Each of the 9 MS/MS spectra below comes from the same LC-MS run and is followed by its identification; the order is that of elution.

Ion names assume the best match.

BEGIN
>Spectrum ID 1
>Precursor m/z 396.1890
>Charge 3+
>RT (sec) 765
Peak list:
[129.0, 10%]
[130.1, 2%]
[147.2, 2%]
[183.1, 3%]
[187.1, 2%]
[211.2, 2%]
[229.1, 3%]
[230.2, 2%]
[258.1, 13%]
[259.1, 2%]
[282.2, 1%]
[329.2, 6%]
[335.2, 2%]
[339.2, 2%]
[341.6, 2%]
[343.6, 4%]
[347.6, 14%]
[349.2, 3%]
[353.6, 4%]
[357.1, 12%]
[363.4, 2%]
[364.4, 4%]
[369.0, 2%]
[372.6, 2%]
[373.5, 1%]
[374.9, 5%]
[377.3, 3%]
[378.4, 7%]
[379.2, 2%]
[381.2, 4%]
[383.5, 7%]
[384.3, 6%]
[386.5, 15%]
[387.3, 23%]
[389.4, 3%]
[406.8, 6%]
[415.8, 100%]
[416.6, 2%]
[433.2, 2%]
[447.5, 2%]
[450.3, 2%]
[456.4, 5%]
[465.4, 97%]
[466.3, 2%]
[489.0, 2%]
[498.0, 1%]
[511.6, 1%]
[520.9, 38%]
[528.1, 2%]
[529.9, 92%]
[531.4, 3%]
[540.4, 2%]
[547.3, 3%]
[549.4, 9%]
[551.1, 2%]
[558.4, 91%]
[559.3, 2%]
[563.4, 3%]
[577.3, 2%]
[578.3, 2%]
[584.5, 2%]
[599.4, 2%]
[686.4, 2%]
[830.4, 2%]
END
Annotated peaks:
129.0: b2
147.2: y1
258.1: b3
343.6: y6^2
357.1: b4
381.2: y3
387.3: y7^2
415.8: y8^2
465.4: y9^2
520.9: b11^2
529.9: y10^2
549.4: y11-18^2
558.4: y11^2
Proposed sequence: AGEVGSSAM[Oxidation]PHK
Posterior probability: 99%
Bond coverage: 8 of 11; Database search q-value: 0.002; Neutral mass: 1185.545 Da

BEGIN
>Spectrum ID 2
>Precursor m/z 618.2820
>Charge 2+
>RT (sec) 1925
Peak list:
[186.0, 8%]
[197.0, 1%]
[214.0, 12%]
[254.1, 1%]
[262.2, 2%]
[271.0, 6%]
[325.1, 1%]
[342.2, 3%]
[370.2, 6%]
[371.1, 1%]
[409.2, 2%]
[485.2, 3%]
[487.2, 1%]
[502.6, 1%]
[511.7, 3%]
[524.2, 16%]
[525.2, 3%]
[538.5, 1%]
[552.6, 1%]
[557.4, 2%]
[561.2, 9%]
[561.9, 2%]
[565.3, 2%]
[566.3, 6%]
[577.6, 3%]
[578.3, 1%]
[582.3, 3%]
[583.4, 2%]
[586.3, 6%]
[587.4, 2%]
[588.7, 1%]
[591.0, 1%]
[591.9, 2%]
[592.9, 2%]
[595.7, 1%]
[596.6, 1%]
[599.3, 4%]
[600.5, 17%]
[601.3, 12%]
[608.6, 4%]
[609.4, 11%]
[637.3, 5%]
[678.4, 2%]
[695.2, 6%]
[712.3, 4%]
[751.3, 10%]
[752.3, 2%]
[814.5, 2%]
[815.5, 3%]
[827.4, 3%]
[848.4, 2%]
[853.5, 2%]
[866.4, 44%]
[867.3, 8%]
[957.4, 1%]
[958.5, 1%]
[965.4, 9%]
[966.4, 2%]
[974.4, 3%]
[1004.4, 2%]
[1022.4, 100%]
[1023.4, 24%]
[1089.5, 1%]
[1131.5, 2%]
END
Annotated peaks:
186.0: a2
214.0: b2
262.2: y2
271.0: b3
342.2: a4
370.2: b4
371.1: b4 iso1
409.2: y3
485.2: b5
511.7: y9^2
524.2: y4
525.2: y4 iso1
561.2: y10^2
582.3: b6-17
599.3: b6
609.4: parent-18^2
637.3: y5
695.2: b7-17
712.3: b7
751.3: y6
752.3: y6 iso1
827.4: b8
866.4: y7
867.3: y7 iso1
965.4: y8
966.4: y8 iso1
974.4: b9
1022.4: y9
1023.4: y9 iso1
Proposed sequence: NVGVDNIDM[Oxidation]DK
Posterior probability: 99%
Bond coverage: 9 of 10; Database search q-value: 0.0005; Neutral mass: 1234.549 Da

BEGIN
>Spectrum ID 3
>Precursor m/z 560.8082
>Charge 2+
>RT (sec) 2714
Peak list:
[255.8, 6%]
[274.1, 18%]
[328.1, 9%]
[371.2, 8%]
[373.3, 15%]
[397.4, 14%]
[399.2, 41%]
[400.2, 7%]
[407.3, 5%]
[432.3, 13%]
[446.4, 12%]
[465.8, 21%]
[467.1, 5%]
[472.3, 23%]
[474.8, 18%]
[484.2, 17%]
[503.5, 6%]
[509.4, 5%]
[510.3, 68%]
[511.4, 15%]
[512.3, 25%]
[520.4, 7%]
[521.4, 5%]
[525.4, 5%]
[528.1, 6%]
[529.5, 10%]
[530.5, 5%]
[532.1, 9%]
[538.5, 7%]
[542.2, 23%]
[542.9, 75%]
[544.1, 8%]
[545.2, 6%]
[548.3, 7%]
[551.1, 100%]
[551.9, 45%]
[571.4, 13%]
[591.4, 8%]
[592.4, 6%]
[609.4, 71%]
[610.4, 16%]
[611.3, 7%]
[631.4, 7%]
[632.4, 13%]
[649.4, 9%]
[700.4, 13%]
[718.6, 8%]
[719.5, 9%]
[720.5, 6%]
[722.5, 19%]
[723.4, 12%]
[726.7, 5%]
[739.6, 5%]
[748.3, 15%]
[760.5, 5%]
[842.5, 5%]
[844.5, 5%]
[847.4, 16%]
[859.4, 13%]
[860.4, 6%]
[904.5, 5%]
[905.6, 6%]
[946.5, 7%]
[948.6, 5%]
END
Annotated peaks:
274.1: y2
328.1: b3
371.2: a4
373.3: y3
397.4: y7^2
399.2: b4
400.2: b4 iso1
510.3: y4
511.4: y4 iso1
512.3: b5
591.4: y5-18
609.4: y5
610.4: y5 iso1
611.3: b6
722.5: y6
748.3: b7
847.4: b8
946.5: b9
Proposed sequence: [Gln->pyro-Glu]-QTDAIVHVVR
Posterior probability: 99%
Bond coverage: 7 of 9; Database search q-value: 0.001; Neutral mass: 1119.602 Da

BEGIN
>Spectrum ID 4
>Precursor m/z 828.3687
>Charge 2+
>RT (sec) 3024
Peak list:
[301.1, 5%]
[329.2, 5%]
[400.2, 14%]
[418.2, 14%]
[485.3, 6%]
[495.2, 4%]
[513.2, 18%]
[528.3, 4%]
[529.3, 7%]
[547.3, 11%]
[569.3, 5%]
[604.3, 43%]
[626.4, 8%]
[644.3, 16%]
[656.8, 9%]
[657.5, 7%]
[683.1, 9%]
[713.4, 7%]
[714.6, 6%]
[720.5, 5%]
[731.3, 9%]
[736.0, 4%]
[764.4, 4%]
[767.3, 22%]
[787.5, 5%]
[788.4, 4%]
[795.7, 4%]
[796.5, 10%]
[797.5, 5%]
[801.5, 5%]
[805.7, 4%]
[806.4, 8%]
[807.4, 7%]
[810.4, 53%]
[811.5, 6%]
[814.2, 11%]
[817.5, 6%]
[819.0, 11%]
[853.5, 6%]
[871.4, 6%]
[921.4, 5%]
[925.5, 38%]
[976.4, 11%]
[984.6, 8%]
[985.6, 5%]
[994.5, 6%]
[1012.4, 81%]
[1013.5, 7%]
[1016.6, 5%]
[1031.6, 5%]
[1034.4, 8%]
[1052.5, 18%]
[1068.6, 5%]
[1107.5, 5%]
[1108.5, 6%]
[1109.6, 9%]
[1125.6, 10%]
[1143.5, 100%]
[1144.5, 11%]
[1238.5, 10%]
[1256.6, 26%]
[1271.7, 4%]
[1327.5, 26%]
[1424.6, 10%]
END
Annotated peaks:
301.1: a4
329.2: b4
400.2: b5
418.2: y4
485.3: a6
495.2: b6-18
513.2: b6
529.3: y5-18
547.3: y5
604.3: y6
626.4: b7-18
644.3: b7
713.4: b8-18
731.3: b8
767.3: y7
806.4: y8-18
871.4: b10-18
925.5: y9
994.5: y10-18
1012.4: y10
1013.5: y10 iso1
1034.4: b11-18
1052.5: b11
1109.6: b12
1125.6: y11-18
1143.5: y11
1144.5: y11 iso1
1238.5: b13
1256.6: y12
1327.5: y13
1424.6: b15
Proposed sequence: DGGVAIMSTGYGEGEGR
Posterior probability: 99%
Bond coverage: 10 of 16; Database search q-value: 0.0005; Neutral mass: 1654.723 Da

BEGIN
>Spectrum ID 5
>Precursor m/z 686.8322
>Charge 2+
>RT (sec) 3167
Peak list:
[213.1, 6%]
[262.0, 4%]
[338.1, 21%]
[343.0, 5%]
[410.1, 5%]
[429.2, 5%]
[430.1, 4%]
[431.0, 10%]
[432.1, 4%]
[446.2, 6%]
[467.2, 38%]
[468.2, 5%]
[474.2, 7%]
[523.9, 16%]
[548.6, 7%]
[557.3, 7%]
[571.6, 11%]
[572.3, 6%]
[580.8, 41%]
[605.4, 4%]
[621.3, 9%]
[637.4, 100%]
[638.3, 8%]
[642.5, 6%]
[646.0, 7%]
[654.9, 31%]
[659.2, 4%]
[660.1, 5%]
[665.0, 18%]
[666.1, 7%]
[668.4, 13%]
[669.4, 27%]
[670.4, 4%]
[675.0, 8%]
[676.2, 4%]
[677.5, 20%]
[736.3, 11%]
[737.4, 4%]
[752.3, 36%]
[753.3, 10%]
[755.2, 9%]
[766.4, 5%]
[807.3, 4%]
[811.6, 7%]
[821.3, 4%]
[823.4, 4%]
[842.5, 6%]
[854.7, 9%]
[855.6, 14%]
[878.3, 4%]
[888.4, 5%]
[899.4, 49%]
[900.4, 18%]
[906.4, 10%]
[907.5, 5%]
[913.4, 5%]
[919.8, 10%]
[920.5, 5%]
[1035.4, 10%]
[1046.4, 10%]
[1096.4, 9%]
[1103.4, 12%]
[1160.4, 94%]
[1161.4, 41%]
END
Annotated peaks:
213.1: b2
338.1: y2
446.2: a5
467.2: y3
468.2: y3 iso1
474.2: b5
523.9: y8^2
580.8: y10^2
621.3: b6
637.4: y5 or y11^2
736.3: b7
737.4: b7 iso1
752.3: y6
753.3: y6 iso1
888.4: b9-18
899.4: y7
900.4: y7 iso1
906.4: b9
907.5: b9 iso1
1035.4: b10
1046.4: y8
1103.4: y9
1160.4: y10
1161.4: y10 iso1
Proposed sequence: VLGGM[Oxidation]FDGIEYR
Posterior probability: 99%
Bond coverage: 8 of 11; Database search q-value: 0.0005; Neutral mass: 1371.650 Da

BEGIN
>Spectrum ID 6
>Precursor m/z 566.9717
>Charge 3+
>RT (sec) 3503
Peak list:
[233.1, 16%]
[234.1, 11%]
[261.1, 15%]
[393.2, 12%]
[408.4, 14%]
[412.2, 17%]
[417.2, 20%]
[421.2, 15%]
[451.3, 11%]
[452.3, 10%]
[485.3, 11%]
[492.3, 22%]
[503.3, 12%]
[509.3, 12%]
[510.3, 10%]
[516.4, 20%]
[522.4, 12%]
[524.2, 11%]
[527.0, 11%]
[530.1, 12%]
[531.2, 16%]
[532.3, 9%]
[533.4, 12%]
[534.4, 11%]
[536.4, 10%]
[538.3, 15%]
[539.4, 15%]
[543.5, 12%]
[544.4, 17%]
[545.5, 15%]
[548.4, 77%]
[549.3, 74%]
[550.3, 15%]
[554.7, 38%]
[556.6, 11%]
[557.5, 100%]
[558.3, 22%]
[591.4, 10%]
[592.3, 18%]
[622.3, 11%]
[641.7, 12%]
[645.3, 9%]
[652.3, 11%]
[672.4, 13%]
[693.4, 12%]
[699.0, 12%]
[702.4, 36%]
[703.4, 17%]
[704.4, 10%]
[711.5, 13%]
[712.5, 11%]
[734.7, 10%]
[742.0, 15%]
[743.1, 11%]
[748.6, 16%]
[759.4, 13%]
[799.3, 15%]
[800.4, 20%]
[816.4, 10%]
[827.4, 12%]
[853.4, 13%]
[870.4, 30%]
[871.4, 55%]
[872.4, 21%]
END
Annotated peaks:
417.2: y3
516.4: y4
592.3: b11^2
645.3: y5
759.4: y6
800.4: y14^2
827.4: b8
Proposed sequence: VAQVNTVDINEVLER
Posterior probability: 90%
Bond coverage: 6 of 14; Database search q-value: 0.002; Neutral mass: 1697.893 Da

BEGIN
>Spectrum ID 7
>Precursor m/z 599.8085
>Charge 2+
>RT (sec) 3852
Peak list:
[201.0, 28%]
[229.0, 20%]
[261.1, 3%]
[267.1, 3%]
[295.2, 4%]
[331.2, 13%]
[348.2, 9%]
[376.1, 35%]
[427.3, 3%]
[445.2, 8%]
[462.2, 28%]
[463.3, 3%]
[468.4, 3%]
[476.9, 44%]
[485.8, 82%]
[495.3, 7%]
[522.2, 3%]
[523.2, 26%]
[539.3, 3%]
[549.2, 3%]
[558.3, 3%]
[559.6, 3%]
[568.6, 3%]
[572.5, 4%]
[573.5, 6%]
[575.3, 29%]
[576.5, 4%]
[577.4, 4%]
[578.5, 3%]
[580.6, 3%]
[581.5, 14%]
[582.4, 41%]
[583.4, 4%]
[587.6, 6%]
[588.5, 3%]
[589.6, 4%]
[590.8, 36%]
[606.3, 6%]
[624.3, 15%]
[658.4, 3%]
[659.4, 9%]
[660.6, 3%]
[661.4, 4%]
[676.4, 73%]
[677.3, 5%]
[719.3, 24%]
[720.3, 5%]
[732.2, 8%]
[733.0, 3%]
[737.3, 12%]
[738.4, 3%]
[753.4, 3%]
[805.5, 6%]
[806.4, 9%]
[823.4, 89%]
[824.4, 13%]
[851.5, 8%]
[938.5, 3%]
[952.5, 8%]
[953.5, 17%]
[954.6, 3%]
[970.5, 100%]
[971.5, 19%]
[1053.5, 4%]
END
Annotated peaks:
201.0: a2
229.0: b2
261.1: y2
331.2: y3-17
348.2: y3 or a3
376.1: b3
445.2: y4-17
462.2: y4
463.3: y4 iso1
476.9: y8-18^2
485.8: y8^2
495.3: a4
523.2: b4
558.3: y5-17
575.3: y5
576.5: y5 iso1
590.8: parent-18^2
606.3: b5-18
624.3: b5
658.4: y6-18
659.4: y6-17
660.6: y6-17 iso1
676.4: y6
677.3: y6 iso1
719.3: b6-18
720.3: b6-18 iso1
737.3: b6
738.4: b6 iso1
805.5: y7-18
806.4: y7-17
823.4: y7
824.4: y7 iso1
851.5: b7
938.5: b8
952.5: y8-18
953.5: y8-17
954.6: y8-17 iso1
970.5: y8
971.5: y8 iso1
Proposed sequence: DIFFTINSNK
Posterior probability: 99%
Bond coverage: 7 of 9; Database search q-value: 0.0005; Neutral mass: 1197.602 Da

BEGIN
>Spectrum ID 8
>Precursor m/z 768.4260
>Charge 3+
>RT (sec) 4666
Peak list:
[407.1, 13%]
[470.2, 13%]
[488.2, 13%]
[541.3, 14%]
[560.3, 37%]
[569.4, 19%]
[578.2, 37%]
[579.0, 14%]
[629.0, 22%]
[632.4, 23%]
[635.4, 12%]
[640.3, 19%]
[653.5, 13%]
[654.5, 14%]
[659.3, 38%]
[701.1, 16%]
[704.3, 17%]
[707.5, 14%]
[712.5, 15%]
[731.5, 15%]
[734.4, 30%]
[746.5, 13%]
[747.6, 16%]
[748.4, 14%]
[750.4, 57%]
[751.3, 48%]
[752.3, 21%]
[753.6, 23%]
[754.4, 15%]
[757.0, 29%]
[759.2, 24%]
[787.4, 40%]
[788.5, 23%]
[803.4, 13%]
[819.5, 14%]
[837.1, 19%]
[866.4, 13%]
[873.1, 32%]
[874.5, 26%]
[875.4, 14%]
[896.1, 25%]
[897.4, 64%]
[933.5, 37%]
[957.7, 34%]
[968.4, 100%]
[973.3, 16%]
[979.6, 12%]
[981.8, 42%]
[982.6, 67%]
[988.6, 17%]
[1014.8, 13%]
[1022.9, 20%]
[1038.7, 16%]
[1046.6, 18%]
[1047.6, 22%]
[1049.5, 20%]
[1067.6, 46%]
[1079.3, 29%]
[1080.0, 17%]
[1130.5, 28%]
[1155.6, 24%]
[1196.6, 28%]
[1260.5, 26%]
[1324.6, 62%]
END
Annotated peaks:
560.3: y5
569.4: y11-18^2
578.2: y11^2
629.0: y12^2
659.3: y6
759.2: y14^2 or b14^2
787.4: y7 or b7
874.5: y8
875.4: y8 iso1
933.5: y17^2
957.7: b18^2
981.8: y18^2
1014.8: b19^2
1038.7: y19^2
1047.6: b9
1079.3: b20^2
1155.6: y11
Proposed sequence: INIPYSVFITPALSQVGLNEK
Posterior probability: 90%
Bond coverage: 11 of 20; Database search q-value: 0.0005; Neutral mass: 2302.256 Da

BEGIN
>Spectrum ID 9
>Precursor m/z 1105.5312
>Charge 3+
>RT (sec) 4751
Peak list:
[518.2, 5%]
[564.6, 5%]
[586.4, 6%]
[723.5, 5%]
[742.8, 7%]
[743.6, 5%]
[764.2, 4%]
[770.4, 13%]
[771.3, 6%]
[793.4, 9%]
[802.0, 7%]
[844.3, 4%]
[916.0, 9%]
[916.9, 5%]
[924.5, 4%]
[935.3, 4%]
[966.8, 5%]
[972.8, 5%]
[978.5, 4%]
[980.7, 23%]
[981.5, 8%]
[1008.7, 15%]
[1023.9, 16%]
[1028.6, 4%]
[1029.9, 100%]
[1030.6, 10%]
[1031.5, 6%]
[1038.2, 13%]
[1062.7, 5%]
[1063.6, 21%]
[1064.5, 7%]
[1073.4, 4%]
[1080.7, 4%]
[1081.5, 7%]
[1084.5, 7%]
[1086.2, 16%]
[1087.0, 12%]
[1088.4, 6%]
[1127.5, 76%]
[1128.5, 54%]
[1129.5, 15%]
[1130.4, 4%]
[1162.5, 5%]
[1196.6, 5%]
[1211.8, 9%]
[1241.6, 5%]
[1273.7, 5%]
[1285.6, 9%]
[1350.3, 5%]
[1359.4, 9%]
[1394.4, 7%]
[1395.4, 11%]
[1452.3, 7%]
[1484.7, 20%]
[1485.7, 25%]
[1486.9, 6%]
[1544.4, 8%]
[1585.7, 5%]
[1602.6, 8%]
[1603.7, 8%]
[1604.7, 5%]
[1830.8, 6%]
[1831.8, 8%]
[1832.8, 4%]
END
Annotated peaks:
770.4: y7
771.3: y7 iso1
916.0: b17^2
1023.9: y28-18^3 or y28-17^3
1029.9: y28^3
1030.6: y9
1031.5: y9 iso1
1038.2: b19^2
1127.5: y10
1128.5: y10 iso1
1211.8: y22^2
1285.6: y23^2
1394.4: y25^2
1484.7: y13
1830.8: b17
Proposed sequence: LDPSDAM[Oxidation]FVDVIHTDSAPFIPFLGFGM[Oxidation]SQK
Posterior probability: 90%
Bond coverage: 9 of 29; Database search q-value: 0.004; Taxon: Sus scrofa; Neutral mass: 3313.572 Da

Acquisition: Protein cleavage by trypsin. These are CID spectra acquired on LTQ Orbitrap Velos. Low-resolution MS/MS; allow 0.5 m/z on fragment masses.